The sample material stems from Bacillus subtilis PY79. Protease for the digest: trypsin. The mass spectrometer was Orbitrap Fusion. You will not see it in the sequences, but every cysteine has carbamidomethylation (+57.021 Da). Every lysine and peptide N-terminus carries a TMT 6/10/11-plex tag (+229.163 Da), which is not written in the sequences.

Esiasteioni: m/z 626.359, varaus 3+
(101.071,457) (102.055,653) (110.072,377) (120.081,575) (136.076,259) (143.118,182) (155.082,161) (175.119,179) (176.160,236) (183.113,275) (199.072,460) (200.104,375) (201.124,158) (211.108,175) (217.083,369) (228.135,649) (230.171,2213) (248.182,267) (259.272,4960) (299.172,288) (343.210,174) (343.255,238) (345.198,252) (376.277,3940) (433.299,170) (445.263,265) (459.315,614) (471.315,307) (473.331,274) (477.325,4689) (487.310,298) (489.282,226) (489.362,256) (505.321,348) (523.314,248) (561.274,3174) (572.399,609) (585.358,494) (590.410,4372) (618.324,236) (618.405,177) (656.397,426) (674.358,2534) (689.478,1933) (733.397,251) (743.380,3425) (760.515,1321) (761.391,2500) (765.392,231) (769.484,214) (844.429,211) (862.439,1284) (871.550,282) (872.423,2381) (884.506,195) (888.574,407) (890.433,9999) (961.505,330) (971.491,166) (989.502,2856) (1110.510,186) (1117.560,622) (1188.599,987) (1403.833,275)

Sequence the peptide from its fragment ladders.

The precursor's neutral mass is 1876.055 Da, given m/z 626.359 and charge 3+.

y series read C-terminus first; origin at water plus a proton (19.018):
y1 376.277: +357.259 = K(+229.16)
y2 477.325: +101.048 = T
y3 590.410: +113.085 = L/I
y4 689.478: +99.068 = V
y5 760.515: +71.037 = A
y6 888.574: +128.059 = Q
Last y ion to MH+: 988.49 = a gap, not read here

b-ion series, N-terminus onward, starting at 1.007 (a proton):
b1 345.198: +344.191 = D with the terminal +229.16
b3 561.274: +216.076 = perhaps D + T, or E + S (order unknown)
b4 674.358: +113.084 = L/I
b5 761.391: +87.033 = S
b6 890.433: +129.042 = E
b7 989.502: +99.069 = V
b8 1117.560: +128.058 = Q
b9 1188.599: +71.039 = A

That gives D[216.076 Da]LSEVQAVLTK; these steps do not settle the rest. Leu and Ile weigh the same, so both are written L.

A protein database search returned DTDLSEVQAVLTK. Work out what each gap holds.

Gap 216.076 -> TD (216.075)
Calculated mass 1876.056 Da; observed 1876.055 Da.

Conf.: 99%
What each peak is: [(101.071, "immonium Q"), (102.055, "immonium E"), (183.113, "int. LS-H2O"), (199.072, "int. TD-H2O"), (200.104, "int. QA"), (201.124, "int. LS"), (217.083, "int. TD"), (228.135, "int. VQ"), (230.171, "cleaved tag"), (299.172, "int. VQA"), (345.198, "b1+"), (376.277, "y1+"), (459.315, "y2-H2O+"), (477.325, "y2+"), (561.274, "b3+"), (572.399, "y3-H2O+"), (590.410, "y3+"), (674.358, "b4+"), (689.478, "y4+"), (733.397, "a5+"), (743.380, "b5-H2O+"), (760.515, "y5+"), (761.391, "b5+"), (862.439, "a6+"), (871.550, "y6-NH3+"), (872.423, "b6-H2O+"), (888.574, "y6+"), (890.433, "b6+"), (961.505, "a7+"), (971.491, "b7-H2O+"), (989.502, "b7+"), (1117.560, "b8+"), (1188.599, "b9+")]